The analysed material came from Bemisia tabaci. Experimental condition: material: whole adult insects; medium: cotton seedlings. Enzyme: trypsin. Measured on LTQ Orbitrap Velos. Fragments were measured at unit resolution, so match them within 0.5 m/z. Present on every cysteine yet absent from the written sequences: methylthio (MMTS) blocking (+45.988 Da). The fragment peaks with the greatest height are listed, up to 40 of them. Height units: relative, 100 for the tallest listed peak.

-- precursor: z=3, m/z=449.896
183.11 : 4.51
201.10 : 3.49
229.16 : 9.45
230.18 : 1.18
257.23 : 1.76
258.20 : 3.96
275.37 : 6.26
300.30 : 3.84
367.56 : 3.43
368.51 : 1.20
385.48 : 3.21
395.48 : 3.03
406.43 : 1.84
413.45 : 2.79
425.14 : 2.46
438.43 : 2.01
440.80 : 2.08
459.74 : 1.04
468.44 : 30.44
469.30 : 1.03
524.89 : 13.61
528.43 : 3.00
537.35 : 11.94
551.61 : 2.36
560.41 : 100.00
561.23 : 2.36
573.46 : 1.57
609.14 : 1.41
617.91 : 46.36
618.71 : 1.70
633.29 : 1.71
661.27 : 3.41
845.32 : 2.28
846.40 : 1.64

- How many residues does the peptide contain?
  It contains 12 residues.

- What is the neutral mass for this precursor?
  The neutral mass is 1346.666 Da, from (m/z − 1.00728) × 3.

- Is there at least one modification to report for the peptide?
  No modifications to list.

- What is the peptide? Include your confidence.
  LDAISSKNEDQK [confident, 99%]

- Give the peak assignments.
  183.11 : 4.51 [unknown]
201.10 : 3.49 [unknown]
229.16 : 9.45 [b2]
230.18 : 1.18 [unknown]
257.23 : 1.76 [unknown]
258.20 : 3.96 [y2-NH3]
275.37 : 6.26 [y2]
300.30 : 3.84 [b3]
367.56 : 3.43 [unknown]
368.51 : 1.20 [unknown]
385.48 : 3.21 [unknown]
395.48 : 3.03 [b4-H2O]
406.43 : 1.84 [unknown]
413.45 : 2.79 [b4]
425.14 : 2.46 [y7^2]
438.43 : 2.01 [unknown]
440.80 : 2.08 [unknown]
459.74 : 1.04 [unknown]
468.44 : 30.44 [y8^2]
469.30 : 1.03 [unknown]
524.89 : 13.61 [y9^2]
528.43 : 3.00 [b10-H2O^2]
537.35 : 11.94 [b10^2]
551.61 : 2.36 [y10-H2O^2]
560.41 : 100.00 [y10^2]
561.23 : 2.36 [unknown]
573.46 : 1.57 [unknown]
609.14 : 1.41 [unknown]
617.91 : 46.36 [y11^2]
618.71 : 1.70 [unknown]
633.29 : 1.71 [unknown]
661.27 : 3.41 [unknown]
845.32 : 2.28 [unknown]
846.40 : 1.64 [unknown]

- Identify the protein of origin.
  Heat shock protein 60 (BEMITA_LOCUS8461, A0A7S5HG04), residues 449 to 460.

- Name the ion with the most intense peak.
  The signal at m/z 560.41 corresponds to y10^2, namely the last 10 residues (AISSKNEDQK), charge 2+.

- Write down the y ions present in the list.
  y2, y7, y8, y9, y10 and y11.

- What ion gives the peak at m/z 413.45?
  The signal at m/z 413.45 is annotated b4: the first 4 residues (LDAI), charge 1+.